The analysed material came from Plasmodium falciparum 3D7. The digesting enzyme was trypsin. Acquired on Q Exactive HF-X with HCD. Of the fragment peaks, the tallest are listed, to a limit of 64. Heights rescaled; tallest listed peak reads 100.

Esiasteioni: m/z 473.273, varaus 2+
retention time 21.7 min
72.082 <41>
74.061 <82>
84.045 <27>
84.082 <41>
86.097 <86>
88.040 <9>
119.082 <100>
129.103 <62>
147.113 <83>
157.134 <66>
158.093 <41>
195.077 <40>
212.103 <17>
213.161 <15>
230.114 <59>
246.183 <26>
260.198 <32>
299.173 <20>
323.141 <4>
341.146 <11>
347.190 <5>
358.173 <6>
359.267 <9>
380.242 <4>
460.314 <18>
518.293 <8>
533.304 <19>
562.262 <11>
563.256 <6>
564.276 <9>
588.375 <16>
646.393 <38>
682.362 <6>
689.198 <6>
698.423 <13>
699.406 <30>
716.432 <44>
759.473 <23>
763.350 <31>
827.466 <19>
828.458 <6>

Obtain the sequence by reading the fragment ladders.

For precursor m/z 473.273 and charge 2+: neutral mass 944.531 Da.

Here is the y series, read from the C-terminus and starting from water plus a proton (19.018):
y1 147.113: +128.095 = K
y2 246.183: +99.070 = V
y3 359.267: +113.084 = L/I
y4 460.314: +101.047 = T
y5 588.375: +128.061 = Q
y6 716.432: +128.057 = Q
Beyond the last y ion, up to the whole peptide (MH+): 229.11 = tentatively Q + T, order unknown

b-ion series, N-terminus onward, starting at 1.007 (a proton):
b2 230.114: +229.107 = tentatively Q + T, order unknown
b3 358.173: +128.059 = Q

Result: [229.107]QQTLVK, incomplete where a mass is shown. L = Leu or Ile.

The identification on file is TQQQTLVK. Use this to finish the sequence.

229.107: TQ, 229.106 by calculation
The peptide's calculated mass is 944.529 Da.

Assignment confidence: high, 99%
Ions assigned:
72.08	Imm-V
74.06	a1
84.05	Imm-Q-NH3
84.08	Imm-K-NH3
86.10	Imm-L/I
129.10	y1-H2O
147.11	y1
212.10	b2-H2O
213.16	int LV
230.11	b2
246.18	y2
341.15	b3-NH3
358.17	b3
359.27	y3
460.31	y4
588.38	y5
698.42	y6-H2O
699.41	y6-NH3
716.43	y6
827.47	y7-NH3